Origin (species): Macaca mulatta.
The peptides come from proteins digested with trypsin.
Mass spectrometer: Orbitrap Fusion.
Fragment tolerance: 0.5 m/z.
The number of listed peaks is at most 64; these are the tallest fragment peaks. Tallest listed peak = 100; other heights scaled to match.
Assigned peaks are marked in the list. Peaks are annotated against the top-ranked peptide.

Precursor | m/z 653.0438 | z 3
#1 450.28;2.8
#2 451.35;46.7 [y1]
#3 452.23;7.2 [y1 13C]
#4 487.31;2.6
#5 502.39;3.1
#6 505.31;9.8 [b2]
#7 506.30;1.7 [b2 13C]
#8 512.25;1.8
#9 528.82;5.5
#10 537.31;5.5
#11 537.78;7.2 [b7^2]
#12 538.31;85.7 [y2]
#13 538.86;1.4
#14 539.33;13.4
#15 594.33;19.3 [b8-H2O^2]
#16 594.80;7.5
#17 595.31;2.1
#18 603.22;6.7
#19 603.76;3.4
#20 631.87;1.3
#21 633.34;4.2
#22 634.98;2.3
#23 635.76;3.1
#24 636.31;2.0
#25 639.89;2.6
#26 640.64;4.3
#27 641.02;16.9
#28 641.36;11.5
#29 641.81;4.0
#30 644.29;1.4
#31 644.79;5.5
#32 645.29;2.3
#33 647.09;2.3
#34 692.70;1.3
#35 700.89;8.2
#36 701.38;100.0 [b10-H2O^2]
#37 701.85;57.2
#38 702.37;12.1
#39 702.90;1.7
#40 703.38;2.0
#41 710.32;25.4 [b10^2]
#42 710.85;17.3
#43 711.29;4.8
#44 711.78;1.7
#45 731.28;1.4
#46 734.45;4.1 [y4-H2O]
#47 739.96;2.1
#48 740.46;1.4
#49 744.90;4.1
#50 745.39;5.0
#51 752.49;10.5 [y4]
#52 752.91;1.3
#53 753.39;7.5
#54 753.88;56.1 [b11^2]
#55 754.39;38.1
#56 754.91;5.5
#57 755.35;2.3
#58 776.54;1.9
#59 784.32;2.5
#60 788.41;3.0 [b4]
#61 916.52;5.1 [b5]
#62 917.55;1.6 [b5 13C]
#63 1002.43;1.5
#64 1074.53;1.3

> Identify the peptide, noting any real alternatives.
[+304.2071]-TVPWQGTMTLSK[+304.2071] (prob. 0.99)

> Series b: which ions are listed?
b2, b4, b5, b7, b10 and b11.